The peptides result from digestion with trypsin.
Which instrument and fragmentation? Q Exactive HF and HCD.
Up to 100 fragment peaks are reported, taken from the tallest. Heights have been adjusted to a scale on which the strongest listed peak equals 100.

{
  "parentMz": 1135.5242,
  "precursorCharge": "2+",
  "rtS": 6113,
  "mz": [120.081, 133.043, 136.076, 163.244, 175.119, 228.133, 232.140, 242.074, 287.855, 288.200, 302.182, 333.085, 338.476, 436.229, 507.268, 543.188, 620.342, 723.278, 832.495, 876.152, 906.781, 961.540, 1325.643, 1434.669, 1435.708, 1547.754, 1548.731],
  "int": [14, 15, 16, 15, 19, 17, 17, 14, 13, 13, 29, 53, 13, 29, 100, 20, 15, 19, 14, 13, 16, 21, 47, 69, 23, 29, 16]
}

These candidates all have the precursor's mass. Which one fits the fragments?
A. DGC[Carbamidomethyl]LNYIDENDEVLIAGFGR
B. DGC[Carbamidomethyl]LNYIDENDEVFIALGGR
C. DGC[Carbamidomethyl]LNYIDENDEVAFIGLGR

Best fit: A
Number of matched b and y ions: 11 for A, 8 for B and 8 for C.

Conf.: 99%
Interpreted peaks: 120.081 = imm F, 133.043 = imm C(cam), 136.076 = imm Y, 175.119 = y1, 228.133 = int(LN), 232.140 = y2, 333.085 = b3, 436.229 = y4, 507.268 = y5, 543.188 = b5-NH3, 620.342 = y6, 723.278 = b6, 832.495 = y8, 961.540 = y9, 1434.669 = y13, 1547.754 = y14